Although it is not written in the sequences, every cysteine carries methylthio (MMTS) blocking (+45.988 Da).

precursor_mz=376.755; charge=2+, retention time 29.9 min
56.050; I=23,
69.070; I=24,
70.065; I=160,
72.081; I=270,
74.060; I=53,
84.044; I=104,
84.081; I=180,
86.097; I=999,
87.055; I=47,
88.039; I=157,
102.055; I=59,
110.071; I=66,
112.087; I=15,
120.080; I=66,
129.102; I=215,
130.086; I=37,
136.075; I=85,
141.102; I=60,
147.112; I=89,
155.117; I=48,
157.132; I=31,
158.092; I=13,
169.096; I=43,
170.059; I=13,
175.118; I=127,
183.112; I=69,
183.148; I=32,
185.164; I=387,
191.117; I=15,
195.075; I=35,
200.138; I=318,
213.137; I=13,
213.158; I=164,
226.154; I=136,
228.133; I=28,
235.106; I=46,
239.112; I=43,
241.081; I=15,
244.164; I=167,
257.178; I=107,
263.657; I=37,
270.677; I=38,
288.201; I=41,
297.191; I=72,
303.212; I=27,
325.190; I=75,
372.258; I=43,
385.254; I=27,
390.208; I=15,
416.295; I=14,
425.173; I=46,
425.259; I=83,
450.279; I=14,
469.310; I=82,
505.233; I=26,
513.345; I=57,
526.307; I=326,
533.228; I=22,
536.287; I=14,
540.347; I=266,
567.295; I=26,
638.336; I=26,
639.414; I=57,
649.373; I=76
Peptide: LVAPKPK - 99%
Calculated mass: 751.4956 Da | Matched intensity: 57% | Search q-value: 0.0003 | Residues the ladder does not order: none
Labelled peaks: immonium P = 70.065, immonium V = 72.081, immonium K-NH3 = 84.081, immonium L/I = 86.097, y1-H2O+ = 129.102, y1-NH3+ = 130.086, int. AP-CO = 141.102, y1+ = 147.112, int. AP = 169.096, a2+ = 185.164, b2+ = 213.158, y2-H2O+ = 226.154, y2+ = 244.164, y5++ = 270.677, int. APK = 297.191, y3+ = 372.258, y4+ = 469.310, y5+ = 540.347, y6+ = 639.414

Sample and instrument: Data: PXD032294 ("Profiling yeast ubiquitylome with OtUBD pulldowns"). The sample comes from Saccharomyces cerevisiae. Experimental condition: material: whole cell lysate, affinity pulldown eluate; medium: YPD; time: mid-exponential phase. The protease here was trypsin. Source instrument: Q Exactive.